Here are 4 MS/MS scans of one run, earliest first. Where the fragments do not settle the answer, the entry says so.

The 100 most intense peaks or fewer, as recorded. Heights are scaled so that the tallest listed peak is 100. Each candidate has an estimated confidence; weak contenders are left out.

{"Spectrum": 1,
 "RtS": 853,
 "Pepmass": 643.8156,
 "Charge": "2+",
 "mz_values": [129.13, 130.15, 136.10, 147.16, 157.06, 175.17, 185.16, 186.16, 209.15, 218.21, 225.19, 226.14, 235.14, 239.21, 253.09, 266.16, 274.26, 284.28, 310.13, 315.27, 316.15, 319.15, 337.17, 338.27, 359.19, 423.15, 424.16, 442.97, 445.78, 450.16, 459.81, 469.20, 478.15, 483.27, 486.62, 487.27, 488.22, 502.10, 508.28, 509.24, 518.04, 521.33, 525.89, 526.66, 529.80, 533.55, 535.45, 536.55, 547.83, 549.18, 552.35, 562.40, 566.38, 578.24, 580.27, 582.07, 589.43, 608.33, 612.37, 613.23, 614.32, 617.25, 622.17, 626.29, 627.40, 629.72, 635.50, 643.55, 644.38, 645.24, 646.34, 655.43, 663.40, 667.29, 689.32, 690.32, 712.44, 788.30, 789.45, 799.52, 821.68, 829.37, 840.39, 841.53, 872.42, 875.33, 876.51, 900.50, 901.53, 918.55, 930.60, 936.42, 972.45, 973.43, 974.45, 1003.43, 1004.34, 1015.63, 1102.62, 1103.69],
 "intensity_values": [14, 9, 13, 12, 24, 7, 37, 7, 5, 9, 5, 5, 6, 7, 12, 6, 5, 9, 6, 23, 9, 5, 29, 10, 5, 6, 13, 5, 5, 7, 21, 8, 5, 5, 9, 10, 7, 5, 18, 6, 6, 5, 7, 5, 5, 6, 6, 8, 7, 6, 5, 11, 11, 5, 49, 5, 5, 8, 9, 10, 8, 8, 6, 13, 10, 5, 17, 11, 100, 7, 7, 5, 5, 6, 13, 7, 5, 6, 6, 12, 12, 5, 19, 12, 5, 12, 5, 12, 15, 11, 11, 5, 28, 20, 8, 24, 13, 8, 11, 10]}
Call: ALVYGHHGDPAK with a sodium ion in place of a proton (+21.982 Da); the site is not settled
Conf.: good
Lower-ranked matches: none
Annotation:
b2	185.16
b9	972.45
y9	1003.43
a2	157.06
y3	315.27
b9 M+1	973.43
y8	840.39
y1-H2O	129.13
y9 M+1	1004.34
imm. Y	136.10
y8 M+1	841.53
y1	147.16
y10	1102.62
y2	218.21
b3	284.28
y11 2+	608.33
y6	646.34
y5	509.24
b3-H2O	266.16

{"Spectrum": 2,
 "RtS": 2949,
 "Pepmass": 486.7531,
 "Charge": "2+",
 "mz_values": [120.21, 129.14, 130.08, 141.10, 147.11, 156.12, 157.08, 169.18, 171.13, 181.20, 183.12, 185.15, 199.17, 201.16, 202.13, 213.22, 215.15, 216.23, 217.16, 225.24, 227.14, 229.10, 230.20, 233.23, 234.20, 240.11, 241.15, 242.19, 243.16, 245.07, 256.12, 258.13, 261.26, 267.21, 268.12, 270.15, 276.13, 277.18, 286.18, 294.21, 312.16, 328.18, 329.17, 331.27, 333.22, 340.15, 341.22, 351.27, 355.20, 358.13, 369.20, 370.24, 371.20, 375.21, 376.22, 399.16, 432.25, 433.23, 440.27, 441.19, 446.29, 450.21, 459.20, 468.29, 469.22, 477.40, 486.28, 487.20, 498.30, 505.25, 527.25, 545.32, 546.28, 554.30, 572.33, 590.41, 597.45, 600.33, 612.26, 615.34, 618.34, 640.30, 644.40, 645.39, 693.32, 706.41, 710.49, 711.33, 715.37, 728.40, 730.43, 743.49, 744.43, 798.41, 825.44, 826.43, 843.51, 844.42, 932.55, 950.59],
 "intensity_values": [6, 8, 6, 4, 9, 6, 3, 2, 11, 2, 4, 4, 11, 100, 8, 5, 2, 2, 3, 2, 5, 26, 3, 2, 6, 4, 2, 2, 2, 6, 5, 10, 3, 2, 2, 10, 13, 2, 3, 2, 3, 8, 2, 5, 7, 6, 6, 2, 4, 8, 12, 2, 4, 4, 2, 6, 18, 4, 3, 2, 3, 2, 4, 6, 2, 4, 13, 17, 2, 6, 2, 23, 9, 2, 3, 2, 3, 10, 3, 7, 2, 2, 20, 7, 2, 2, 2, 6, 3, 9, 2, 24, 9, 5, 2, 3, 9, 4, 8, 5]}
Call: no confident match

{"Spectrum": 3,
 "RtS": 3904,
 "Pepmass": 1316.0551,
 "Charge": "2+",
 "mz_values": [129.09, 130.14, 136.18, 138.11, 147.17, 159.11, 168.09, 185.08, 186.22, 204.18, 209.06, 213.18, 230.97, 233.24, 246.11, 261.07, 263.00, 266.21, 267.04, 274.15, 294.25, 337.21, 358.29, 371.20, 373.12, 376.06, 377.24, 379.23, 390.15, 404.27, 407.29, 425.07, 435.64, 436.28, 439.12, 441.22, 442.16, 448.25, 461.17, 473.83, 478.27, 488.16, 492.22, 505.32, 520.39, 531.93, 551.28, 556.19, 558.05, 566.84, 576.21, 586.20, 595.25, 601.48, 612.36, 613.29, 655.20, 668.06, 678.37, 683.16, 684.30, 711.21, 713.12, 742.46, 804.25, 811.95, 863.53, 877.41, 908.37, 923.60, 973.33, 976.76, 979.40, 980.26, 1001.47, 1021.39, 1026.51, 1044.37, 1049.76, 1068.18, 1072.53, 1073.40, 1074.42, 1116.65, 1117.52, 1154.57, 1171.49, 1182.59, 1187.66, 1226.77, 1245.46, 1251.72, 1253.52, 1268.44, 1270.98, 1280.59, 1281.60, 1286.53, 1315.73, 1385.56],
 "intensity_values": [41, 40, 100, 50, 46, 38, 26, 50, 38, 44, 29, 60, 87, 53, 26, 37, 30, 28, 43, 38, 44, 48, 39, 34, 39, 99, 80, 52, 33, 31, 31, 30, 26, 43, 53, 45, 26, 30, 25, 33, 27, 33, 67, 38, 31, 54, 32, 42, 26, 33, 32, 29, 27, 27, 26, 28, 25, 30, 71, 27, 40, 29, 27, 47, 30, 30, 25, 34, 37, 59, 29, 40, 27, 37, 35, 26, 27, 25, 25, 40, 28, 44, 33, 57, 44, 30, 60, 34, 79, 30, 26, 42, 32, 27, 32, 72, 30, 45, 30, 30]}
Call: DPYEAC[Carbamidomethyl]DGAHAVVIC[Carbamidomethyl]TEWDM[Oxidation]FK at M+1
Conf.: firm
Lower-ranked matches: none
PTMs: carbamidomethylation on C6, carbamidomethylation on C15 and oxidation on M20; Backbone bonds with an ion: 15 of 21
Annotation:
imm. Y	136.18
b3	376.06
b11	1187.66
b2	213.18
b10	1116.65
a2	185.08
y5	742.46
y1	147.17
b12	1286.53
y3	441.22
b10 M+1	1117.52
y2	294.25
y4	556.19
b3-H2O	358.29
b4	505.32
imm. W	159.11
b8	908.37
b5	576.21
b13	1385.56
b9	979.40
b12-H2O	1268.44
y9	1245.46

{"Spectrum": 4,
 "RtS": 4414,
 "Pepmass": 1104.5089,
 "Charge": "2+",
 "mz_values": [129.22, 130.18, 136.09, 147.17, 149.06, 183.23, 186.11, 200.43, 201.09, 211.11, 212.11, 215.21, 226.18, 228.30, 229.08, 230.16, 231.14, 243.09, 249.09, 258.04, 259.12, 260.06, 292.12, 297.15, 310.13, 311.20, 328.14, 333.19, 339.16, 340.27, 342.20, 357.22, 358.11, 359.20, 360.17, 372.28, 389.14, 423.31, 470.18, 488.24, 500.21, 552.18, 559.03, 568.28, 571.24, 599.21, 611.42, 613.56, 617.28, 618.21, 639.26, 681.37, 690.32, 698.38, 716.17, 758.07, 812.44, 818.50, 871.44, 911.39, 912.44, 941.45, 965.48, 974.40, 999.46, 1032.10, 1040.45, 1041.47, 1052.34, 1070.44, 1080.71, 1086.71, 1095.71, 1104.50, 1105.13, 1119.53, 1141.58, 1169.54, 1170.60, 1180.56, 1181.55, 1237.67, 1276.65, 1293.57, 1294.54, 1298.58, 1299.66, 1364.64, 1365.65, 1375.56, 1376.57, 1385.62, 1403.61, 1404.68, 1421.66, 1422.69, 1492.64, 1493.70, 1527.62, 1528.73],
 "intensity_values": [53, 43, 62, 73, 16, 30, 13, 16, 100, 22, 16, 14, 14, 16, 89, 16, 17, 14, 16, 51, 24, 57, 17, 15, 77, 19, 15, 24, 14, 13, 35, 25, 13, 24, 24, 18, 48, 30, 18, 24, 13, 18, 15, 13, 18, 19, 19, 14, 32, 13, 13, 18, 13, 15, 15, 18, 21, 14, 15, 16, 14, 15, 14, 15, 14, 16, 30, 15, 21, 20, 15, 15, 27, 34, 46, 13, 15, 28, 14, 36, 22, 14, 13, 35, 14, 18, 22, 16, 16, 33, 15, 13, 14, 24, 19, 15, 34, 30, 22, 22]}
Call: EVMQEVAQLSQFDEELYK with a sodium ion in place of a proton (+21.982 Da); the site is not settled
Conf.: good
Lower-ranked matches: none
Annotation:
a2	201.09
b2	229.08
y2	310.13
y1	147.17
imm. Y	136.09
y9	1180.56
b3-H2O	342.20
y10	1293.57
y12	1492.64
b5	617.28
y12 M+1	1493.70
y17 2+	1040.45
y3	423.31
prec-H2O 2+	1095.71
b4	488.24
b3	360.17
b2-H2O	211.11
b13	1527.62
y9 M+1	1181.55
b13 M+1	1528.73
b5-H2O	599.21
y11	1421.66
b4-H2O	470.18
y4	552.18
y5	681.37
y2-H2O	292.12
b6-H2O	698.38
y11 M+1	1422.69
y7	965.48
y6	818.50
y11-H2O	1403.61
y10 M+1	1294.54
b5 M+1	618.21

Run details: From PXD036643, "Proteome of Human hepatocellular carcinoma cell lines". This sample is of Homo sapiens origin. Conditions of this sample: run type: fraction series; strain: HCCLM3; material: cultured cells; health: hepatocellular carcinoma; medium: DMEM with 10% fetal bovine serum; extract: whole-cell lysate tryptic peptides, high-pH reversed-phase fractionated; fraction: 3. The protease here was trypsin. Fragment spectra were generated by HCD and measured on Q Exactive HF. Fragment m/z values are accurate only to about 0.5.